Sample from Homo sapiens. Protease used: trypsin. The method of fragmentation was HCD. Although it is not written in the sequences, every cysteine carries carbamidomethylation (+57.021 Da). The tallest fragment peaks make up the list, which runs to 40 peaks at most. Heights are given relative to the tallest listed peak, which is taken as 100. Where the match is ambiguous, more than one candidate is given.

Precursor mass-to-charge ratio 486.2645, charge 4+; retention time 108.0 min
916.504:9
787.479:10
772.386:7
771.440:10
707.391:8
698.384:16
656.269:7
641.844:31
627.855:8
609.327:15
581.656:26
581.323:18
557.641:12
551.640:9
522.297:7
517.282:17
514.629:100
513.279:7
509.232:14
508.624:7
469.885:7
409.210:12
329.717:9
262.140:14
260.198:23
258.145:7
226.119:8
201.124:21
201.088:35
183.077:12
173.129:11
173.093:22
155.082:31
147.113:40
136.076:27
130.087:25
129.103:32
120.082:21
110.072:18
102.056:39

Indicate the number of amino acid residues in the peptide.
The peptide has 17 residues.

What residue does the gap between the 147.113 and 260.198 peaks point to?
A gap of 113.085 fits leucine or isoleucine (L/I), residue mass 113.084.

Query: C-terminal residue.
K (lysine).

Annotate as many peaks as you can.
{"a1": 102.056, "y1-H2O": 129.103, "y1-NH3": 130.087, "y1": 147.113, "a2": 173.093, "SL-CO internal": 173.129, "b2-H2O": 183.077, "b2": 201.088, "SL internal": 201.124, "y2": 260.198, "y5++": 329.717, "PRTAS internal": 513.279, "y13+++": 514.629, "y14+++": 557.641, "y15+++": 581.323, "y15+++ M+1": 581.656, "y13++": 771.440}

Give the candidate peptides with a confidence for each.
#1 EAAEPRTASLEELRELK [very strong]

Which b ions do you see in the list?
b2.

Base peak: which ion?
m/z 514.629 = y13+++; the last 13 residues (PRTASLEELRELK), charge 3+.